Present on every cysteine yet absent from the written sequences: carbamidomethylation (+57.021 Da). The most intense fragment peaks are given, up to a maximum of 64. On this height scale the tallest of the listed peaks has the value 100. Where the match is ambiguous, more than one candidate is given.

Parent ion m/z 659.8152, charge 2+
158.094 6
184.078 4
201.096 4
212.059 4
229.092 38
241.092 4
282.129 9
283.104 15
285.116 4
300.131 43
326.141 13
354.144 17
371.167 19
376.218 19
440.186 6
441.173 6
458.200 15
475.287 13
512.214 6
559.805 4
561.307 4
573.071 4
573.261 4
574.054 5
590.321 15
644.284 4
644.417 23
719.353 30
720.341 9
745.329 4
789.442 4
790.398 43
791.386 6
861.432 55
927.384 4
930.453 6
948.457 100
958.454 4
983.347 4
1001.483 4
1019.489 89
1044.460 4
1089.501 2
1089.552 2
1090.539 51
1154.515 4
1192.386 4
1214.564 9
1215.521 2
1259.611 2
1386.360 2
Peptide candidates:
  NNAASAAEDVTQK - 99%
Mods: none
Elemental formula: C52H87N17O23
Bonds covered: 10 of 12
Taxon: Actinidia chinensis
Measured neutral mass: 1317.616 Da
Residues whose order the peaks leave open: Q12-K13
Marked peaks: 376.218 (y3 +TQK), 475.287 (y4 +V), 590.321 (y5 +D), 719.353 (y6 +E), 790.398 (y7 +A), 861.432 (y8 +A), 948.457 (y9 +S), 1019.489 (y10 +A), 1090.539 (y11 +A), 229.092 (b2 +NN), 300.131 (b3 +A), 371.167 (b4 +A), 458.200 (b5 +S), 1044.460 (b11), 930.453 (y9-H2O), 1001.483 (y10-H2O), 283.104 (b3-NH3), 354.144 (b4-NH3), 440.186 (b5-H2O), 441.173 (b5-NH3), 512.214 (b6-NH3), 1154.515 (b12-H2O), 201.096 (a2)

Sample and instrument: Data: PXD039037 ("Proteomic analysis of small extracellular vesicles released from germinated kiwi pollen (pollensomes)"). The material is from Actinidia chinensis. Extracellular vesicles (pollensomes) were isolated from the medium of kiwi pollen germinated in vitro and profiled by proteomics. The aim was to characterise the vesicle proteome and its markers such as ALIX homolog. Sample details: material: extracellular vesicles from pollen; treatment: germinated pollen; medium: germination medium (10% sucrose, boric acid, calcium nitrate). Cleaved with trypsin. Instrument of acquisition: TripleTOF 6600.